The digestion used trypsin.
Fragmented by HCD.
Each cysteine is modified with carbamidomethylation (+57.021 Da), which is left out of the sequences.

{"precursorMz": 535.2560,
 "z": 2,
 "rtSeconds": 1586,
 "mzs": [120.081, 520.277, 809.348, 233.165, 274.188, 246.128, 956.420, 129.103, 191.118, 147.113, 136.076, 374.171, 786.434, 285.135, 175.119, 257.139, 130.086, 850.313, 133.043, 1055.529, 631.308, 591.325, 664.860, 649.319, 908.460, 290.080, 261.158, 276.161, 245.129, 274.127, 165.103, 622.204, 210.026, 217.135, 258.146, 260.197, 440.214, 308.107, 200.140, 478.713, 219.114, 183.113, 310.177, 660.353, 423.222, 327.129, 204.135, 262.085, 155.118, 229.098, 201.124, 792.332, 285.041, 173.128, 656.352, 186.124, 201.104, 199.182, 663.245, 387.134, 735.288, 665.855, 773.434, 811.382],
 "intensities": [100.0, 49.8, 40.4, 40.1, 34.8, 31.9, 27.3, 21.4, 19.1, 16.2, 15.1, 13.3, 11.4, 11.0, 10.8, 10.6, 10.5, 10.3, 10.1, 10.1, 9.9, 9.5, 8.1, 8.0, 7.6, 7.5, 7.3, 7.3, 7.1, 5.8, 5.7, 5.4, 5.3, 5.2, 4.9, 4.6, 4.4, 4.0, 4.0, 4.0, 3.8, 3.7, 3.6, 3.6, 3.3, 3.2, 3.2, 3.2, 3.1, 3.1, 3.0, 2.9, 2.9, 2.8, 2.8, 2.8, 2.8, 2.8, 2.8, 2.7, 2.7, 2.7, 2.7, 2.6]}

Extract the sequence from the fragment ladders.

Precursor m/z 535.2560 at 2+ works out to 1068.497 Da neutral mass.

y ladder as read from the C-terminus, with water plus a proton (19.018) as the base:
y1 147.113: +128.095 = K
y3 423.222: +276.109 = a gap consistent with E + F
y4 520.277: +97.055 = P
y5 649.319: +129.042 = E
y6 809.348: +160.029 = C(+57.02)
y7 956.420: +147.072 = F
Intact peptide (MH+) less the final y ion: 113.08 = L/I

These singly charged ions give only part of the sequence: LFCEP(276.109 Da)K. Each L may be isoleucine.

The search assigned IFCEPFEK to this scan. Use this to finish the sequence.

276.109 = FE (calculated 276.111)
Whole peptide: calculated 1068.495 Da, measured 1068.497.

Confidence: confident, 99%
Peak annotations:
  120.081 immonium F
  129.103 y(1)-H2O
  130.086 y(1)-NH3
  133.043 immonium C(cam)
  147.113 y(1)
  217.135 internal PF-CO
  233.165 a(2)
  245.129 internal PF
  258.146 y(2)-H2O
  261.158 b(2)
  262.085 internal CE-CO
  290.080 internal CE
  308.107 internal FC
  374.171 internal EPF
  387.134 internal CEP
  423.222 y(3)
  478.713 y(7)++
  520.277 y(4)
  631.308 y(5)-H2O
  649.319 y(5)
  792.332 y(6)-NH3
  809.348 y(6)
  956.420 y(7)